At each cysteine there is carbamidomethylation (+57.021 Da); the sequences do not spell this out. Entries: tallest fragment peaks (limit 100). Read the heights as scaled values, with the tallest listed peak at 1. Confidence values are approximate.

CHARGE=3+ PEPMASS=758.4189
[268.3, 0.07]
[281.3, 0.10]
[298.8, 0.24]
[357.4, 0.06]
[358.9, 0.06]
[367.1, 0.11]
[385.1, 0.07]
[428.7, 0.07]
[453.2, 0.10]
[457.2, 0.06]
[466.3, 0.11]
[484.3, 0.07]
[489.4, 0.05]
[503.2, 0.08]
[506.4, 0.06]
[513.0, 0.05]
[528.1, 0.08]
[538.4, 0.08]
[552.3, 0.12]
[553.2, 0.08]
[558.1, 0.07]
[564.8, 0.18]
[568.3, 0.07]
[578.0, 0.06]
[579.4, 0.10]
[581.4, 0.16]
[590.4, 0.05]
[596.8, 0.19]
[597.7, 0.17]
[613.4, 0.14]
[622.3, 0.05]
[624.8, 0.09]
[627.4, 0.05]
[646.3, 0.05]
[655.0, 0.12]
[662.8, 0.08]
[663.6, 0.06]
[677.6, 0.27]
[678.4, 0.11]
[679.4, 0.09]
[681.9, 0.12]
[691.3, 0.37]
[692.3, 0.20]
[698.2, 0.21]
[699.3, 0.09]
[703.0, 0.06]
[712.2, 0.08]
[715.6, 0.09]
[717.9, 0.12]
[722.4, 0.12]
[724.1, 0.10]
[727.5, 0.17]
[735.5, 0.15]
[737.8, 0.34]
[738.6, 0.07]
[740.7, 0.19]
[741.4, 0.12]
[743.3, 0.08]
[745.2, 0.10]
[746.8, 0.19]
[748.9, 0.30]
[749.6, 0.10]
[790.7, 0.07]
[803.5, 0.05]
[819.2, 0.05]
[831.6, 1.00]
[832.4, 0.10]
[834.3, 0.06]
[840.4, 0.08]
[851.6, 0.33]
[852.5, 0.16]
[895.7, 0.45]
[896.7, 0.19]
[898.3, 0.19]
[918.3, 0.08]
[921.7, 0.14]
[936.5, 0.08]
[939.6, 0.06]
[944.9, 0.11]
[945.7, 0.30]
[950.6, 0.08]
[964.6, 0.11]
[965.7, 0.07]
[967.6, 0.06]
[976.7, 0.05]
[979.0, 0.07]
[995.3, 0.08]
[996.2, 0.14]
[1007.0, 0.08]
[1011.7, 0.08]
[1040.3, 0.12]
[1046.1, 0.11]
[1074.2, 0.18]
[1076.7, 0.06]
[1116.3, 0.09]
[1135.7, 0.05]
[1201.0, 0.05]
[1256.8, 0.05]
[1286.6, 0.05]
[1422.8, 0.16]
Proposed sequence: SPTVVKGVAGGSVAVLCPYNR(me)K
Estimated confidence: 85%
Also possible: anything else (15%)
PTMs: methylation on R21
Calculated mass: 2272.2362 Da
Bonds covered: 9 of 21
Source protein: Polymeric immunoglobulin receptor (PIGR, P01833)
Location: 355-376
Interpreted peaks:
* 367.1 = b4-H2O+
* 385.1 = b4+
* 466.3 = b5-H2O+
* 484.3 = b5+
* 691.3 = y5+
* 692.3 = y5+ isotope
* 712.2 = b16++
* 717.9 = y13++
* 831.6 = y16++
* 840.4 = b18++
* 851.6 = y6+
* 852.5 = y6+ isotope
* 895.7 = y17++
* 944.9 = y18++
* 964.6 = y7+
* 965.7 = y7+ isotope
* 979.0 = b20++
* 1422.8 = b16+

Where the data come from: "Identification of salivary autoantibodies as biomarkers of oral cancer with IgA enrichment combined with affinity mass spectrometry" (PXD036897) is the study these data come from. Sample organism: Homo sapiens. Sample conditions: run type: fraction series; strain: OECM-1 and SCC4 cell lysate (mixed); material: antigens immunoprecipitated with salivary IgA; treatment: pull-down with pooled salivary IgA (peptide M beads); extract: SDS-PAGE in-gel tryptic digest; fraction: gel slice 04. The proteins had been digested by trypsin. Fragmentation: CID; instrument: LTQ Orbitrap XL. Low-resolution MS/MS; allow 0.5 m/z on fragment masses.